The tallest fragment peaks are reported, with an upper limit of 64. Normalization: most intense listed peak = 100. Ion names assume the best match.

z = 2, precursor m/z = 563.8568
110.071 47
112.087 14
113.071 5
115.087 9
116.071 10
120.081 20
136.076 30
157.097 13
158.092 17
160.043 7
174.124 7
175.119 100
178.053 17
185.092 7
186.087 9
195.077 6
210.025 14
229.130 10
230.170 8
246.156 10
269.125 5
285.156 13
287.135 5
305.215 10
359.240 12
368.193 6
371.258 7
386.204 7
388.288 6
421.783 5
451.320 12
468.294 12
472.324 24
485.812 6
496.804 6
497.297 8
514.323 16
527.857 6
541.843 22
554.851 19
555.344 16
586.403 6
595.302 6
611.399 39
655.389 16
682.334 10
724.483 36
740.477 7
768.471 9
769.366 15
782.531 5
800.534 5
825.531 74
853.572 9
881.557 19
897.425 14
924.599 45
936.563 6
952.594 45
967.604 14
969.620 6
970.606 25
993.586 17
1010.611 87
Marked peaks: 175.119 = y(1)+, 246.156 = y(2)+, 359.240 = y(3)+, 472.324 = y(4)+, 371.258 = y(6)++, 421.783 = y(7)++, 485.812 = y(8)++, 514.323 = y(9)++, 157.097 = b(2)+, 285.156 = b(3)+, 386.204 = b(4)+, 655.389 = b(6)+, 768.471 = b(7)+, 881.557 = b(8)+, 952.594 = b(9)+, 158.092 = y(1)-NH3+, 229.130 = y(2)-NH3+, 611.399 = y(5)-NH3+, 724.483 = y(6)-NH3+, 825.531 = y(7)-NH3+, 1010.611 = y(9)-NH3+, 368.193 = b(4)-H2O+, 740.477 = a(7)+, 924.599 = a(9)+, 554.851 = precursor-H2O++, 555.344 = precursor-NH3++, 186.087 = internal GQ, 269.125 = internal GQT-H2O, 287.135 = internal GQT, 112.087 = imm R-NH3
Interpretation: VGQTIRILAR, near certain, 99%
Monoisotopic mass: 1125.6982 Da | Precursor error: +0.7 ppm | Share of listed intensity explained: 63% | Bond coverage: 8 of 9 | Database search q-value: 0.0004 | From protein: Titin (Ttn, A2ASS6) | Species: Mus musculus | Observed mass: 1125.699 Da

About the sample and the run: Organisms in this study: Acyrthosiphon pisum and Mus musculus. Experimental condition: material: tissue membrane protein fraction (pooled TMT mix of six tissues); tmt channels: kidney, heart, brain, liver, brown adipose tissue, white adipose tissue (2 replicates each), tissue mixture; extract: SDC-ACE enriched de-palmitoylated peptides; method: TMTpro labelling, high pH RP fractionation, Orbitrap Exploris 480, HCD; fraction: high pH fraction 05. Enzymatic digestion was performed using trypsin. These are HCD spectra.